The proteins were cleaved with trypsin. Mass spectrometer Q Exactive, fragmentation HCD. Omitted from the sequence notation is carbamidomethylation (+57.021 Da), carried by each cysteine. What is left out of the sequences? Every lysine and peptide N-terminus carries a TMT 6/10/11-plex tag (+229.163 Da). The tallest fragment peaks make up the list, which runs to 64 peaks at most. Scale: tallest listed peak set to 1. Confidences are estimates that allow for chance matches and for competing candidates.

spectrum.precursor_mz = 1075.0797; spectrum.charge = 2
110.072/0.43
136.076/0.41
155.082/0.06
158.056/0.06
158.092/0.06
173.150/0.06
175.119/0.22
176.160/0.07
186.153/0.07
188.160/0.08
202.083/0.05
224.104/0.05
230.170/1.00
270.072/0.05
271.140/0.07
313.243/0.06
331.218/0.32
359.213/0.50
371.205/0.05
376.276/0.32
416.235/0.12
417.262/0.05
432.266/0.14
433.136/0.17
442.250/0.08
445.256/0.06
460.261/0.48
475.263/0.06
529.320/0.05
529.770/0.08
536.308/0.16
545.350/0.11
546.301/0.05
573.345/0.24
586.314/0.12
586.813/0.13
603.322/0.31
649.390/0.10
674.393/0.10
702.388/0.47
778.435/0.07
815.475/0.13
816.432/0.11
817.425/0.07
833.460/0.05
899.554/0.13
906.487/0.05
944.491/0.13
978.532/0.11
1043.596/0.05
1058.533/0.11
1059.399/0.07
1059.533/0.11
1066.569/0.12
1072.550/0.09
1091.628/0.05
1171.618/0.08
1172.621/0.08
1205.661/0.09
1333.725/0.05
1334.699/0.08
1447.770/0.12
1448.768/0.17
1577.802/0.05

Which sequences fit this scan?
ETLENQNLYLVGASNVR
Conf.: 99%

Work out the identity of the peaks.
ion	m/z
imm. Y	136.076
y_1-NH3	158.092
y_1	175.119
internal SN	202.083
cleaved tag	230.170
a_1	331.218
b_1	359.213
y_3-NH3	371.205
a_2	432.266
b_2-H2O	442.250
b_2	460.261
y_4	475.263
a_3	545.350
y_5	546.301
b_3	573.345
y_6	603.322
a_4	674.393
b_4	702.388
y_8	815.475
b_5	816.432
b_6	944.491
y_9	978.532
b_7	1058.533
b_7 isotope	1059.533
precursor-NH3^2	1066.569
y_10	1091.628
b_8	1171.618
b_8 isotope	1172.621
y_11	1205.661
y_12	1333.725
b_10	1447.770
b_10 isotope	1448.768